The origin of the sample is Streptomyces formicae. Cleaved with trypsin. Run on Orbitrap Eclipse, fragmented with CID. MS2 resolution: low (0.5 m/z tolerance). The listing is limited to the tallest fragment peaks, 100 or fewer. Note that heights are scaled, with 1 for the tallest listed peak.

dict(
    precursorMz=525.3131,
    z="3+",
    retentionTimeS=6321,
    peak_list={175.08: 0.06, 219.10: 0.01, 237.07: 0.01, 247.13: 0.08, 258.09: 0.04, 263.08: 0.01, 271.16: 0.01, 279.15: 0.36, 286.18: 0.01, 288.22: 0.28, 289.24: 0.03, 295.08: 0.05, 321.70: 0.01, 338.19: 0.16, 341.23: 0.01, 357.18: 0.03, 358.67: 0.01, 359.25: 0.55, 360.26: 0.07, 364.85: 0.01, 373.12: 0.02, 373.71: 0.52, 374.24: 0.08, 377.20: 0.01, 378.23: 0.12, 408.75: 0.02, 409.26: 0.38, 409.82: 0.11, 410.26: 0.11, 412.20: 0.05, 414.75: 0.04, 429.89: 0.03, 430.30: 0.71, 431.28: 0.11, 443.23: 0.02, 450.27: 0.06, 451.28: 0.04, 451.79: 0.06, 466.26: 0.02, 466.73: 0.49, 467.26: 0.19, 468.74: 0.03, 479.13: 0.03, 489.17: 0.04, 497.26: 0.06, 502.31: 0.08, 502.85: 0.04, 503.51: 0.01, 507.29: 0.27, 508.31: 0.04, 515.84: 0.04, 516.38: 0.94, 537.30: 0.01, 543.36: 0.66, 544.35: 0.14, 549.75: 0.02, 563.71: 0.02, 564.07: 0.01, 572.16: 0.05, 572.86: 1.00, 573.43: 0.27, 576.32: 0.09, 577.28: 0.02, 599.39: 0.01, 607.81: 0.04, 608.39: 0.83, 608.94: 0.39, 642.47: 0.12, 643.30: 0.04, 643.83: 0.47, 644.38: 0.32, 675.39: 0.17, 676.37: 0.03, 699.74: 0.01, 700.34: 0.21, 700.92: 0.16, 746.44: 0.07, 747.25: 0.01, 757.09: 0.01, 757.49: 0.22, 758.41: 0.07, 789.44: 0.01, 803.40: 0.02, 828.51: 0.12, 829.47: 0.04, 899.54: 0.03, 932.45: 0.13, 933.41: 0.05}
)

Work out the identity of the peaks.
175.08 (y_1); 288.22 (y_2); 359.25 (y_3); 430.30 (y_4); 543.36 (y_5); 642.47 (y_6); 757.49 (y_7); 828.51 (y_8); 414.75 (y_8++); 899.54 (y_9); 450.27 (y_9++); 576.32 (b_3); 675.39 (b_4); 338.19 (b_4++); 746.44 (b_5); 409.26 (b_6++); 932.45 (b_7); 466.73 (b_7++); 516.38 (b_8++); 572.86 (b_9++); 608.39 (b_10++); 643.83 (b_11++); 700.34 (b_12++); 507.29 (b_8-H2O++); 360.26 (y_3 13C); 431.28 (y_4 13C); 544.35 (y_5 13C); 577.28 (b_3 13C); 643.30 (y_6 13C); 676.37 (b_4 13C); 747.25 (b_5 13C); 758.41 (y_7 13C); 829.47 (y_8 13C); 933.41 (b_7 13C)

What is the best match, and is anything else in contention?
1. [TMTpro]-AAEVAADVLAALR: 99%

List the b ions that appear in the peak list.
b3, b4, b5, b6, b7, b8, b9, b10, b11 and b12.

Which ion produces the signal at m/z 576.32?
At m/z 576.32 the ion is b_3, which denotes the first 3 residues (AAE), charge 1+.